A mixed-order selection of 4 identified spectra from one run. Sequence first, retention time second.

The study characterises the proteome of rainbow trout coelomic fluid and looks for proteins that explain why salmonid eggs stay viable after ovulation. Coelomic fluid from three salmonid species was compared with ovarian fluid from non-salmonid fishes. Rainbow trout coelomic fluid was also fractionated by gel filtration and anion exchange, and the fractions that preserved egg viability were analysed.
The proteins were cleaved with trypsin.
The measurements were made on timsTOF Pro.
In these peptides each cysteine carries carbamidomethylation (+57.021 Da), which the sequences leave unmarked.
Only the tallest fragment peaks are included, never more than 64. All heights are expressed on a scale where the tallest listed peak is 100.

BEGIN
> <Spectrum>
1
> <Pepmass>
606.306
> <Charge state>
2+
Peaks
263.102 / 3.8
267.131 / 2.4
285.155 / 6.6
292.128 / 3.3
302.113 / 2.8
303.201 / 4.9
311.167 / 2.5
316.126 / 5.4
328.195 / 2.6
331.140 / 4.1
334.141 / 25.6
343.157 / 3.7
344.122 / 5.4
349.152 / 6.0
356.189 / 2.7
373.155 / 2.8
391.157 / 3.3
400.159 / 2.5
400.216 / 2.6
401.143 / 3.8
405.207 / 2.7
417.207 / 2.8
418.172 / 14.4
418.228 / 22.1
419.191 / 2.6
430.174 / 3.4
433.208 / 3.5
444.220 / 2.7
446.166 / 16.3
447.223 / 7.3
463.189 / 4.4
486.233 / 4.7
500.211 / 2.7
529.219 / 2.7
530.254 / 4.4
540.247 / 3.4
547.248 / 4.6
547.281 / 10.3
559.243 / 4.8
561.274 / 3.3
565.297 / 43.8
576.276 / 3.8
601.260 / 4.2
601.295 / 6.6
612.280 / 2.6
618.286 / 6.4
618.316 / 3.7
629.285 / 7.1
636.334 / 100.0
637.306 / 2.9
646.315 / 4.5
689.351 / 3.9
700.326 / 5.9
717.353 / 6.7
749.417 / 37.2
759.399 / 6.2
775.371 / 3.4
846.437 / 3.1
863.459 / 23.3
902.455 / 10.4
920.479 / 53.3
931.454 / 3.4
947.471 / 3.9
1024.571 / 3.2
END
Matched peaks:
  303.201 y3
  418.228 y4
  565.297 y5
  636.334 y6
  749.417 y7
  863.459 y8
  920.479 y9
  292.128 b3
  349.152 b4
  463.189 b5
  576.276 b6
  400.216 y4-H2O
  547.281 y5-H2O
  618.316 y6-H2O
  846.437 y8-NH3
  331.140 b4-H2O
  446.166 b5-NH3
  559.243 b6-NH3
  263.102 int. FD
  285.155 int. GNI
  334.141 int. AFD
  356.189 int. GNIA
  419.191 int. FDVG
  433.208 int. AFDV
  447.223 int. IAFD
Match: SGFGNIAFDVGK [very strong, 99%]
RT (min): 62.5

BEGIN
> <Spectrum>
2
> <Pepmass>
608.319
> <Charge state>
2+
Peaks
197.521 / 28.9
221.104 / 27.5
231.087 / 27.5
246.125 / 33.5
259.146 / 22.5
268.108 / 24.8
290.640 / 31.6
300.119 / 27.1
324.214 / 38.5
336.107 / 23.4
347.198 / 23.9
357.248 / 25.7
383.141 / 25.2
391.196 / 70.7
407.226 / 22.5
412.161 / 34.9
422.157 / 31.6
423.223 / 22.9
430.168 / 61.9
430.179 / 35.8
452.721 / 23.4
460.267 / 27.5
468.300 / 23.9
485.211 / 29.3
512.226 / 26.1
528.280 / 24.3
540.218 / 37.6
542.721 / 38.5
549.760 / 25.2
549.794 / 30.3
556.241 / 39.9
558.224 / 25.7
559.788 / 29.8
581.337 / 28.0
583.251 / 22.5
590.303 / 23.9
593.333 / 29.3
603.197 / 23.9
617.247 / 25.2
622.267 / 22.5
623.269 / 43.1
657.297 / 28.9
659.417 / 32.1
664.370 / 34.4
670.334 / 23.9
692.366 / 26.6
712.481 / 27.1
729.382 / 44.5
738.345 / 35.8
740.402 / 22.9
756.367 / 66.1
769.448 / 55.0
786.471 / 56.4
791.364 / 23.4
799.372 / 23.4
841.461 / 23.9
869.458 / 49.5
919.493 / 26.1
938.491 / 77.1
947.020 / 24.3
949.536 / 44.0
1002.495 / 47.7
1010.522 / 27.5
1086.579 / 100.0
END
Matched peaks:
  347.198 y3
  786.471 y7
  949.536 y8
  1086.579 y9
  430.168 b3
  558.224 b4
  657.297 b5
  756.367 b6
  869.458 b7
  769.448 y7-NH3
  412.161 b3-H2O
  540.218 b4-H2O
  738.345 b6-H2O
  841.461 a7
  391.196 int. YQV
Match: EHYQVVIEAK [very strong, 99%]
RT (min): 24.3

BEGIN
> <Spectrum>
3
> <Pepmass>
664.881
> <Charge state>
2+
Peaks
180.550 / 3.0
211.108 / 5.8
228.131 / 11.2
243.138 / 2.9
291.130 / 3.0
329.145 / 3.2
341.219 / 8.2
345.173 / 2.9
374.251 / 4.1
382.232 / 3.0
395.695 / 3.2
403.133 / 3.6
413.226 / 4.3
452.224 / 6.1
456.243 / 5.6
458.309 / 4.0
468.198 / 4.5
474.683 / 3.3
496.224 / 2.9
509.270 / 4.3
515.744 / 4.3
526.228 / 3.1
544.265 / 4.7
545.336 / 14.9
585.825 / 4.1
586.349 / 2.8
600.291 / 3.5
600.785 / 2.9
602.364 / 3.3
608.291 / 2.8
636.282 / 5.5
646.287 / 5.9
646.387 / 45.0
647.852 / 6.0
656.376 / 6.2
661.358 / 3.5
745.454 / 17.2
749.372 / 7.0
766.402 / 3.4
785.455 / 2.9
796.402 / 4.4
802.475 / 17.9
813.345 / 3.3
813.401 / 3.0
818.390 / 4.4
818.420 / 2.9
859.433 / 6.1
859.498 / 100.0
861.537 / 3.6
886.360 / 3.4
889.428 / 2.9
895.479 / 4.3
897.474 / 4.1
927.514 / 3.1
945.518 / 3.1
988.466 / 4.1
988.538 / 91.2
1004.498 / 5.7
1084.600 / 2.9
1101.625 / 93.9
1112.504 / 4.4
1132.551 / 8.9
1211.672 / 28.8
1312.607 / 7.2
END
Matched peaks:
  458.309 y4
  545.336 y5
  646.387 y6
  745.454 y7
  802.475 y8
  859.498 y9
  988.538 y10
  1101.625 y11
  228.131 b2
  341.219 b3
  785.455 y8-NH3
  1084.600 y11-NH3
  1211.672 y12-H2O
  211.108 b2-NH3
  509.270 b5-H2O
  766.402 b8-H2O
  345.173 int. GVTS
Match: VQLEGGVTSIAVR [very strong, 99%]
RT (min): 52.4

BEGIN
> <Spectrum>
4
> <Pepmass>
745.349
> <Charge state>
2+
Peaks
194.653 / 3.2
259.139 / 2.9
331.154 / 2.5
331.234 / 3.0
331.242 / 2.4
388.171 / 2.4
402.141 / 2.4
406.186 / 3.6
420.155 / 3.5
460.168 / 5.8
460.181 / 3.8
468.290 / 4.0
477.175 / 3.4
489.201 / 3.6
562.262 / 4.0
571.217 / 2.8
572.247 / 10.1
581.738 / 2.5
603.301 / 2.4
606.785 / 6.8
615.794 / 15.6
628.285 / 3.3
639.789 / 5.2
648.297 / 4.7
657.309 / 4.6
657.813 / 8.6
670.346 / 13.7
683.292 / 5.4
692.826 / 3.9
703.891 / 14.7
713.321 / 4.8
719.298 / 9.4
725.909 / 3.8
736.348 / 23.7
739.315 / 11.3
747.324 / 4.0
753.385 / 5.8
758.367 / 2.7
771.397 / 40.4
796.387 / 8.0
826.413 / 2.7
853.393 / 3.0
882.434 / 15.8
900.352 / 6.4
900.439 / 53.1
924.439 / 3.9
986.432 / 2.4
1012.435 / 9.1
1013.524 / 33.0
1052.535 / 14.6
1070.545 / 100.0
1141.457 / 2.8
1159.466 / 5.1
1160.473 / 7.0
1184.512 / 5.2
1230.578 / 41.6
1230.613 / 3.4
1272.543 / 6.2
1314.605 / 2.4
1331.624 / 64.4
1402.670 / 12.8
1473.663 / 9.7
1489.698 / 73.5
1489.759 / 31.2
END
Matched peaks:
  331.234 y3
  468.290 y4
  670.346 y6
  771.397 y7
  900.439 y8
  1013.524 y9
  1070.545 y10
  1230.578 y11
  615.794 y11^2
  1331.624 y12
  1402.670 y13
  420.155 b4
  477.175 b5
  719.298 b7
  1159.466 b11
  1272.543 b12
  753.385 y7-H2O
  882.434 y8-H2O
  1052.535 y10-H2O
  606.785 y11-H2O^2
  1314.605 y12-NH3
  657.309 y12-H2O^2
  692.826 y13-H2O^2
  402.141 b4-H2O
  572.247 b6-H2O
  1141.457 b11-H2O
  736.348 precursor-H2O^2
  1489.698 precursor
  460.181 int. CGLE
  1160.473 b11 M+1
Match: SATCGLETSDHIAK [very strong, 99%]
RT (min): 18.3